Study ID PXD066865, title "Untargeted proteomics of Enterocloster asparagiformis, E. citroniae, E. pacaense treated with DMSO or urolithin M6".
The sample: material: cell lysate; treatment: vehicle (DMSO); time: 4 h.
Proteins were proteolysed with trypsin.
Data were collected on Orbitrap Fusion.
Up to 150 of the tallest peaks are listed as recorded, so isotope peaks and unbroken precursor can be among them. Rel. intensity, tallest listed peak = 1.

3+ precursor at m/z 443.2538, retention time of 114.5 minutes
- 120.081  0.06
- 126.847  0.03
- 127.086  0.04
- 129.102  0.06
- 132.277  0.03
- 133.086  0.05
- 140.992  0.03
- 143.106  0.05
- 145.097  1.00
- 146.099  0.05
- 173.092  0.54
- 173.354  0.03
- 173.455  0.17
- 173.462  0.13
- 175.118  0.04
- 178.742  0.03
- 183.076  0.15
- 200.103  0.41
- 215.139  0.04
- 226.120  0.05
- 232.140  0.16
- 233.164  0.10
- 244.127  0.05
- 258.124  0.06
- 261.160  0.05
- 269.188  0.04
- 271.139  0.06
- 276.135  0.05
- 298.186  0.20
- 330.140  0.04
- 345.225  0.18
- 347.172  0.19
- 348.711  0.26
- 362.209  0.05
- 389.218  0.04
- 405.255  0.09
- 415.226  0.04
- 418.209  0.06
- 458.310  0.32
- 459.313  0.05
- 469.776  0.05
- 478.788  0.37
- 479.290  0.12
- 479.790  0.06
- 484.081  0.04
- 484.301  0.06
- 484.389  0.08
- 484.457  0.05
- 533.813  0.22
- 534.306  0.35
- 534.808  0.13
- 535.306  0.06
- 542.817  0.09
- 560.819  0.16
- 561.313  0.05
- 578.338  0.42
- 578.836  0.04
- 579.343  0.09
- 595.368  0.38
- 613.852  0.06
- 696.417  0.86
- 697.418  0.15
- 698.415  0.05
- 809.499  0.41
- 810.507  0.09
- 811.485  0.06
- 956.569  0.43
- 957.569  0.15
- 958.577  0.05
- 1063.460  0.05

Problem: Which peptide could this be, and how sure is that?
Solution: TAAQFITHLLGR [0.99]

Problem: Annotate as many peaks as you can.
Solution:
- immonium F, 120.081
- a2, 145.097
- a2 isotope, 146.099
- b2, 173.092
- y1, 175.118
- AQ internal, 200.103
- IT internal, 215.139
- b3-H2O, 226.120
- y2, 232.140
- FI-CO internal, 233.164
- b3, 244.127
- FI internal, 261.160
- AAQ internal, 271.139
- QF internal, 276.135
- y5++, 298.186
- y3, 345.225
- AQF internal, 347.172
- y6++, 348.711
- FIT internal, 362.209
- QFI internal, 389.218
- y7++, 405.255
- AAQF internal, 418.209
- y4, 458.310
- y4 isotope, 459.313
- y8++, 478.788
- y8++ isotope, 479.290
- y8++ 2nd isotope, 479.790
- y9-H2O++, 533.813
- y9-NH3++, 534.306
- y9-NH3++ isotope, 534.808
- y9-NH3++ 2nd isotope, 535.306
- y9++, 542.817
- y10++, 578.338
- y10++ isotope, 578.836
- y5, 595.368
- y11++, 613.852
- y6, 696.417
- y6 isotope, 697.418
- y6 2nd isotope, 698.415
- y7, 809.499
- y7 isotope, 810.507
- y8, 956.569
- y8 isotope, 957.569
- y8 2nd isotope, 958.577

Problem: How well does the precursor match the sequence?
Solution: m/z (calc) = 443.2542; error = -0.9 ppm.

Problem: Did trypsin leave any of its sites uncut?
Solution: No missed sites.

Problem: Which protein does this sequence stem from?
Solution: ATP-binding protein (WMQ36_04245, A0ABV1D1B5, Enterocloster hominis), residues 410 to 421.

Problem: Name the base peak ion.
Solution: The signal at m/z 145.097 corresponds to a2, namely the first 2 residues (TA), charge 1+, minus CO.